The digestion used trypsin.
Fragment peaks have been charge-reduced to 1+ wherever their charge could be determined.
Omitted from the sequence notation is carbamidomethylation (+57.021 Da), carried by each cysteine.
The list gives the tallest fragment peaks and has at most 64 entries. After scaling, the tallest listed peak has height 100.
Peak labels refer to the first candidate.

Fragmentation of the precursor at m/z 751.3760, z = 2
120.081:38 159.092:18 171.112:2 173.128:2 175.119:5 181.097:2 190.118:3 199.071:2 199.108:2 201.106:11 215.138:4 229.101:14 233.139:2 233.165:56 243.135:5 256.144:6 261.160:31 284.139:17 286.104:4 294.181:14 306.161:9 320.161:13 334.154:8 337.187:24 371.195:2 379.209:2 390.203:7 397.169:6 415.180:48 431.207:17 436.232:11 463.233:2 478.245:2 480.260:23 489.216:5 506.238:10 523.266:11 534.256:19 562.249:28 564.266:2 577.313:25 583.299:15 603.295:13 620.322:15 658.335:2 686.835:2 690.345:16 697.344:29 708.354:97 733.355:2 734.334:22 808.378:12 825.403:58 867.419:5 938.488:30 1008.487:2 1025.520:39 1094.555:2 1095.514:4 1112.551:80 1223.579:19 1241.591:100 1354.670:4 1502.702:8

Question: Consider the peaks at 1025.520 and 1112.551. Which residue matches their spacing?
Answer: Measured gap 87.031 versus residue mass 87.032: a match to serine (S).

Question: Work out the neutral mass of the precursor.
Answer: 1500.737 Da, found by subtracting 1.00728 from the m/z and multiplying the difference by 2.

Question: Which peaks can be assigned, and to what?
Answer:
y1 175.119
y3 379.209
y4 436.232
y5 583.299
y6 697.344
y7 825.403
y8 938.488
y9 1025.520
y10 1112.551
y11 1241.591
y12 1354.670
b2 261.160
b3 390.203
b5 564.266
y7-NH3 808.378
y9-NH3 1008.487
y10-NH3 1095.514
y11-H2O 1223.579
a2 233.165
internal LE-CO 215.138
internal LE 243.135
imm. F 120.081

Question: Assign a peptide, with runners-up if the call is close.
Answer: {"FLESSIQNFGGFR": "99%"}

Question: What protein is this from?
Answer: omega-amidase (LOC113493809, A0A7E5VH42, Trichoplusia ni), residues 13 to 25.

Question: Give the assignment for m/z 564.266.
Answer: The peak at m/z 564.266 is the ion b5, which here means the first 5 residues (FLESS), charge 1+.